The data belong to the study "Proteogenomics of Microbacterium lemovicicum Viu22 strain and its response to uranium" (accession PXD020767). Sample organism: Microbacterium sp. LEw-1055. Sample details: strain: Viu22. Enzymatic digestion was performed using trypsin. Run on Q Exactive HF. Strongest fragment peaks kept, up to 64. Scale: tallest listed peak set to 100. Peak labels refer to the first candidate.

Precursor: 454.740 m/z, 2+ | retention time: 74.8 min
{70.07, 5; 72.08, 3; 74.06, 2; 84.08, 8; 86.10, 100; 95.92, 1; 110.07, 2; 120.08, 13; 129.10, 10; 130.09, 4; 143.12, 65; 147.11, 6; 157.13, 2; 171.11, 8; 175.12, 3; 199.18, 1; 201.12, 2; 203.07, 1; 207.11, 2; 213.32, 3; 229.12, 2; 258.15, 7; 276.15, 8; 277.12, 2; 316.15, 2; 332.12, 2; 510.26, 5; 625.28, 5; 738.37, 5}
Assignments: 86.10: imm(L/I); 143.12: a2; 120.08: imm(F); 129.10: y1-H2O; 84.08: imm(K-NH3); 171.11: b2; 276.15: y2; 258.15: y2-H2O; 147.11: y1; 510.26: y4; 625.28: y5; 738.37: y6; 130.09: y1-NH3; 201.12: internal-LD-CO; 229.12: internal-LD; 277.12: internal-FE; 316.15: internal-LDS; 203.07: internal-DS
First choice: GLLDSFEK
Estimated confidence: secure, 99%
Modified residues: none
Elemental formula: C41H65N9O14
Explained intensity: 91%
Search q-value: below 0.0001
Observed mass: 907.465 Da
Order not shown by the fragments: G1-L2, S5-F6